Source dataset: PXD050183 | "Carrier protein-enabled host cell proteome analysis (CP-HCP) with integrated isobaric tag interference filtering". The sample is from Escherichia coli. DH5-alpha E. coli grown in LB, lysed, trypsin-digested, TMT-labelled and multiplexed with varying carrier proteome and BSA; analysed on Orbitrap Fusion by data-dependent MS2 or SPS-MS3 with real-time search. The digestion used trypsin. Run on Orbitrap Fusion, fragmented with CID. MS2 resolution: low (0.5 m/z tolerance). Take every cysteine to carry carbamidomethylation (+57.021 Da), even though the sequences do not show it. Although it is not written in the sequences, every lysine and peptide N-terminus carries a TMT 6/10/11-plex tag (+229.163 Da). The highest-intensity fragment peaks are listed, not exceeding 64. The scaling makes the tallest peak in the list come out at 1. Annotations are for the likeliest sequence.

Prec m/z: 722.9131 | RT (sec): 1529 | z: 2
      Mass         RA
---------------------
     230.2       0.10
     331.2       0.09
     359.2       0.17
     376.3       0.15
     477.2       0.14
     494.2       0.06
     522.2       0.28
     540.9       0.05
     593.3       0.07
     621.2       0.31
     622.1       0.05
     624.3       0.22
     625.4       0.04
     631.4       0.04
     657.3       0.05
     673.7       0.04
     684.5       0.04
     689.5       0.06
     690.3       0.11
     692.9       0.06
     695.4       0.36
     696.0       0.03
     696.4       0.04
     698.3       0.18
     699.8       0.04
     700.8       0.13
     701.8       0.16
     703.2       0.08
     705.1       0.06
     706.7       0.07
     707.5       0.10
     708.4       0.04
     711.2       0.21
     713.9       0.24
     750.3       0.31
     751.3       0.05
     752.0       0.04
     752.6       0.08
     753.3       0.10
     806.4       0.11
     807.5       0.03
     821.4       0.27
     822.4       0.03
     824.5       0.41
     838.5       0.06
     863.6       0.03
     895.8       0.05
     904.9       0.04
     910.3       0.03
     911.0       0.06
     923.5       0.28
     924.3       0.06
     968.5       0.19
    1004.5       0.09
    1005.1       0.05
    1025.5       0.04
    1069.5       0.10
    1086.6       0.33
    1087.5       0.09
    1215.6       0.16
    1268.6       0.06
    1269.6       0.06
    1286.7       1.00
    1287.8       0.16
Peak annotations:
mz,ion
824.5,y5
695.4,y4
1086.6,y7
621.2,b3
750.3,b4
522.2,b2
923.5,y6
821.4,b5
713.9,parent-H2O(2+)
624.3,y3
968.5,b6
359.2,b1
376.3,y1
477.2,y2
806.4,y5-H2O
1069.5,b7
1087.5,y7+i
331.2,a1
593.3,a3
494.2,a2
924.3,y6+i
751.3,b4+i
622.1,b3+i
625.4,y3+i
822.4,b5+i
Best candidate: EYVEAFTK - almost certain
Mods: only the fixed ones; Elemental formula: C62[13C]8H107N11[15N]2O19; Calculated monoisotopic mass: 1443.8015 Da; Error: +7.0 ppm; Bonds covered: 7 of 7; From protein: ATP synthase subunit alpha (atpA, P0ABB2); Location: 307-314; Taxon: Escherichia coli; Peptide ends: one end was not made by the enzyme